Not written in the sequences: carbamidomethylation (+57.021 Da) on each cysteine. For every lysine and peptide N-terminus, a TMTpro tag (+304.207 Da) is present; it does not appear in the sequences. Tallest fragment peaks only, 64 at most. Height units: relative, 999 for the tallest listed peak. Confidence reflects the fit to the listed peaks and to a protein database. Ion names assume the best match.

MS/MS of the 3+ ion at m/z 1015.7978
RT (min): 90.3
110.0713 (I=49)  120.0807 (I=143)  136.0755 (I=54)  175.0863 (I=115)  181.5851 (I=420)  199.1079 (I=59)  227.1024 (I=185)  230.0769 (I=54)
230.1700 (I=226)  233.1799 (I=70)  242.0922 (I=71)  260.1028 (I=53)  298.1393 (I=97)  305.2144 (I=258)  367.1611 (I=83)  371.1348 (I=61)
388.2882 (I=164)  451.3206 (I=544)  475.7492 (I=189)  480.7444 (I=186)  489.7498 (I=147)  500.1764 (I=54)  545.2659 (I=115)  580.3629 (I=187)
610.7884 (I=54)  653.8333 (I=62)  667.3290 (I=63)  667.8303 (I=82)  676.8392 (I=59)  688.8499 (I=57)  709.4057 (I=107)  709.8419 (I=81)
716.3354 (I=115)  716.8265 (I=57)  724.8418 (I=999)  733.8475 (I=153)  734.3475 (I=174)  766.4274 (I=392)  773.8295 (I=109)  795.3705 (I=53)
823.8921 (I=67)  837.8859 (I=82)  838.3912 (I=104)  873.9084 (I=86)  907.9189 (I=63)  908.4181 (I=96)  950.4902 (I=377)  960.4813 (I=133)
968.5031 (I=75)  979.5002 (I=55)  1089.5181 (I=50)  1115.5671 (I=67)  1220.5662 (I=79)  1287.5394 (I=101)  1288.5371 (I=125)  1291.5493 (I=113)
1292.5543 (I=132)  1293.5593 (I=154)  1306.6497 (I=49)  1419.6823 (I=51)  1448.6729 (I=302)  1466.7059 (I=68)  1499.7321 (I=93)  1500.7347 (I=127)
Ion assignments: 451.3206 (y1), 580.3629 (y2), 709.4057 (y3), 766.4274 (y4), 968.5031 (y5), 1115.5671 (y6), 489.7498 (b6++), 733.8475 (b10++), 950.4902 (y5-H2O), 475.7492 (y5-H2O++), 960.4813 (b6-H2O), 480.7444 (b6-H2O++), 1089.5181 (b7-H2O), 545.2659 (b7-H2O++), 1220.5662 (b8-H2O), 610.7884 (b8-H2O++), 667.3290 (b9-H2O++), 1448.6729 (b10-H2O), 724.8418 (b10-H2O++), 837.8859 (b12-H2O++), 873.9084 (b13-NH3++), 199.1079 (int(PE-CO)), 227.1024 (int(PE)), 230.0769 (int(ND)), 260.1028 (int(W[+15.9949]G)), 298.1393 (int(PEA)), 120.0807 (immonium F), 305.2144 (tag ion), 667.8303 (b9-H2O++ M+1), 734.3475 (b10++ M+1), 838.3912 (b12-H2O++ M+1)
Call: SNSRNDEMLDPEAS[+79.9663]FW[+15.9949]GEEK
Est. probability: 0.90
Mods: phosphorylation on S14 and oxidation on W16
Error: -0.1 ppm
Cleavages seen: 8 of 19
Protein's organism: Plasmodium falciparum
Neutral mass: 3044.372 Da
Residues whose order the peaks leave open: S1-D6, E7-D10, P11-S14

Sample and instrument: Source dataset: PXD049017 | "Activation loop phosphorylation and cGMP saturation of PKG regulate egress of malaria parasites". This one is from Plasmodium falciparum 3D7. Sample details: strain: 3D7; material: schizonts; treatment: compound 2 for 2 h then washout for 15 min; extract: phosphopeptides (SMOAC TiO2 and Fe-NTA), high pH reversed-phase fraction; tmt mix: PKG-GFP control, pkg T695A and pkg T695E lines (rapamycin treated), 3 biological x 2 technical replicates; fraction: 4. Protein cleavage by trypsin. Fragment spectra were generated by HCD and measured on Orbitrap Eclipse.